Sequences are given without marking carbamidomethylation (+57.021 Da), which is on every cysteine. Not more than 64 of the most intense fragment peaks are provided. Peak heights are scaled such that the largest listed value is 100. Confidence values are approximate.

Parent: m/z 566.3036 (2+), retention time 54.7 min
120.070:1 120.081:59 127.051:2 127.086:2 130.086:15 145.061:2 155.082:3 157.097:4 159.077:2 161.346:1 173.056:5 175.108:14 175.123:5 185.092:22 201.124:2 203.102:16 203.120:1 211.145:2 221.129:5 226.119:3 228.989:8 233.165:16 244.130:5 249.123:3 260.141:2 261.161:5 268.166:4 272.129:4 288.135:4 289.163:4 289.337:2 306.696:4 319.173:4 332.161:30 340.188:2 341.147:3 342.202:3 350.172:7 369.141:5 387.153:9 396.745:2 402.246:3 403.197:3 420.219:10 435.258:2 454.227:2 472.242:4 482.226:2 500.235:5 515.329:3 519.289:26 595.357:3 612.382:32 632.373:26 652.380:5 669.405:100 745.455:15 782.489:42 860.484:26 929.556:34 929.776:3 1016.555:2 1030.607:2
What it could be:
  DGVDLDTIRK - 99%
PTMs: none
Molecular formula: C47H82N14O18
Monoisotopic mass: 1130.5932 Da
Mass error: -0.4 ppm
Explained intensity: 20%
Backbone bonds with an ion: 5 of 9
Order taken from the database: D6-K10
Annotation: y7 at 860.484, y5 at 632.373, y1-NH3 at 130.086, y6 at 745.455, b4 at 387.153, b2 at 173.056, b4-H2O at 369.141, b5 at 500.235, a3 at 244.130, b3 at 272.129, a5 at 472.242, b5-H2O at 482.226, y9 at 1016.555, a2 at 145.061

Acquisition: Experimental condition: organism: Metallosphaera javensis; material: whole cells; treatment: none (host monoculture). Proteins were digested with trypsin. Spectra were recorded on Orbitrap Exploris 480 using HCD fragmentation.